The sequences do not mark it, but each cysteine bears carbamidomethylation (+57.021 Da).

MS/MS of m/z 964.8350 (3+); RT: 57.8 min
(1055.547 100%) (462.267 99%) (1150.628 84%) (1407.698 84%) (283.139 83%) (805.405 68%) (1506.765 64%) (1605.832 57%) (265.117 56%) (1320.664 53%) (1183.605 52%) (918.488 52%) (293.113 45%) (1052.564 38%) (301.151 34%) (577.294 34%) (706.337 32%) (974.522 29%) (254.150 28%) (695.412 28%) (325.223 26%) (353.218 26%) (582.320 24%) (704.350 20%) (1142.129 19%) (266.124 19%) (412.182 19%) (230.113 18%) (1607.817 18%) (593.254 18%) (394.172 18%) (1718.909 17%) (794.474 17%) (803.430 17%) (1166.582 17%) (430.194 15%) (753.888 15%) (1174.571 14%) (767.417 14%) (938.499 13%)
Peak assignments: 462.267 = y4+ | 577.294 = y5+ +D | 706.337 = y6+ +E | 805.405 = y7+ +V | 918.488 = y8+ +I | 1055.547 = y9+ +H | 1183.605 = y10+ +Q | 1320.664 = y11+ +H | 1407.698 = y12+ +S | 704.350 = y12++ | 1506.765 = y13+ +V | 753.888 = y13++ | 1605.832 = y14+ +V | 1718.909 = y15+ +I | 974.522 = y17++ +TQ | 1052.564 = y19++ +GV | 1150.628 = y21++ +PV | 293.113 = b2+ +YE | 593.254 = b5+ +N[Deamidated]GK | 1174.571 = b11+ | 1166.582 = y10-NH3+ | 265.117 = a2+ | 230.113 = int. TQ | 254.150 = int. PVG | 266.124 = int. HQ | 301.151 = int. N[Deamidated]GK | 325.223 = int. KPV | 353.218 = int. PVGV | 430.194 = int. EN[Deamidated]GK | 582.320 = int. PVGVTQ
Shortlist:
1) YEN[Deamidated]GKPVGVTQIVVSHQHIVEDLSSR	moderate, 75%
Measured neutral mass: 2891.483 Da

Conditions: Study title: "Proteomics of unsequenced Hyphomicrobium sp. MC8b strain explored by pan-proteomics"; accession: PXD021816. The sample was taken from Hyphomicrobium sp. MC8b. The sample: strain: MC8b; material: cells; medium: mineral minimal medium; time: exponential phase; genome: PRJEB40967. Peptides were produced with trypsin as the protease. Instrument for these spectra: Q Exactive HF.